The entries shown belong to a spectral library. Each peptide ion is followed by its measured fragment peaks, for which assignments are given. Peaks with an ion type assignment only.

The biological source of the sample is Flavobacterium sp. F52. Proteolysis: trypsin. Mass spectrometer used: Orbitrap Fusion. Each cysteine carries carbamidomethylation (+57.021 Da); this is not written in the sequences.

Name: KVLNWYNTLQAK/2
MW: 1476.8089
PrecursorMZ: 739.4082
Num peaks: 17
329.179 12 y3-NH3
346.205 32 y3
438.269 30 b4-NH3
459.293 27 y4
501.265 22 b8-H2O²⁺
560.341 24 y5
624.351 11 b5-NH3
641.374 21 b5
674.376 71 y6
730.400 29 p-H2O²⁺
730.898 100 p-NH3²⁺
837.439 57 y7
918.479 14 b7
1001.508 13 b8-H2O
1023.529 14 y8
1132.604 20 b9
1250.638 34 y10
Confidence: 0.99

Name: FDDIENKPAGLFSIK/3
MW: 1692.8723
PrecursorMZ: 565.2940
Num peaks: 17
263.098 7 b2
347.230 11 y3
378.127 16 b3
416.753 10 y8²⁺
431.698 8 b7²⁺
494.294 15 y4
593.329 16 y11-H2O²⁺
602.335 23 y11²⁺
658.878 35 y12²⁺
664.396 13 y6
707.385 9 y13-H2O²⁺
707.879 18 y13-NH3²⁺
716.393 57 y13²⁺
735.439 14 y7
764.905 9 y14-H2O²⁺
773.909 100 y14²⁺
832.489 36 y8
Confidence: 0.99